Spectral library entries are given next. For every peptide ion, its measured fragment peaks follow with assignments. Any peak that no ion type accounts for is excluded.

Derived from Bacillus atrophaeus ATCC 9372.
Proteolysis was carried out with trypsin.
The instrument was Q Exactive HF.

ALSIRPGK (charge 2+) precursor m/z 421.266
84.08:15 [K-NH3 immonium]
86.10:87 [L/I immonium]
129.10:11 [y1-H2O]
147.11:6 [y1]
157.13:100 [a2]
185.13:24 [b2]
301.18:5 [y3]
329.20:13 [y6^2]
357.22:10 [SIR internal]
385.74:13 [y7^2]
412.26:5 [parent-H2O^2]
457.29:5 [y4]
570.37:6 [y5]
657.40:45 [y6]
Assignment confidence: high, 99%